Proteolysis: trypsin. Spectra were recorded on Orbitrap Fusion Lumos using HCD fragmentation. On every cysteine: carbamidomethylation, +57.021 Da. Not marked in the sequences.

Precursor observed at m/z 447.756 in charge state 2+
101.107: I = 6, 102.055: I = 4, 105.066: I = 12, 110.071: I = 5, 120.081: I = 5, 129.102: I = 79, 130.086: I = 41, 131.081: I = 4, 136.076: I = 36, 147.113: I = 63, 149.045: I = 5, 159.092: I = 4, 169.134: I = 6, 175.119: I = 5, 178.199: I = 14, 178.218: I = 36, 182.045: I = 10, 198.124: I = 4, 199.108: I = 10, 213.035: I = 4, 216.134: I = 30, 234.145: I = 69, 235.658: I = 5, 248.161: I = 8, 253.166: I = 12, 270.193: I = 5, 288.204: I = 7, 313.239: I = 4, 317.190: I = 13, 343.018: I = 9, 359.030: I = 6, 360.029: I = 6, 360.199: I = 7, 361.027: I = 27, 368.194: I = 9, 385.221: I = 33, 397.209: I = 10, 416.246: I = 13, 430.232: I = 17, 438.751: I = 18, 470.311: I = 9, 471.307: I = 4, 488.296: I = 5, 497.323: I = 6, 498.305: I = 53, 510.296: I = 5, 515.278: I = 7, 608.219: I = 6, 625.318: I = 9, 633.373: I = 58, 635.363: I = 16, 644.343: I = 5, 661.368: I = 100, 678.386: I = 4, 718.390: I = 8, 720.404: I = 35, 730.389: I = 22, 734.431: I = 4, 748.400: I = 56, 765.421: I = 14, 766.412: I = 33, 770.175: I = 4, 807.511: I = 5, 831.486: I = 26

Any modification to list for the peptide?
No modification to report.

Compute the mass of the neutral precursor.
It is 893.497 Da, since (m/z − 1.00728) × 2 gives that value.

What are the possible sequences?
1. LRDLYSK (high)

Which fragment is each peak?
immonium K 101.107; y1-H2O 129.102; y1-NH3 130.086; immonium Y 136.076; y1 147.113; y2-H2O 216.134; y2 234.145; b2-NH3 253.166; b2 270.193; b3-NH3 368.194; b3 385.221; y3 397.209; p-H2O²⁺ 438.751; a4 470.311; b4 498.305; y4 510.296; y5 625.318; a5 633.373; b5-NH3 644.343; b5 661.368; a6 720.404; b6-H2O 730.389; b6 748.400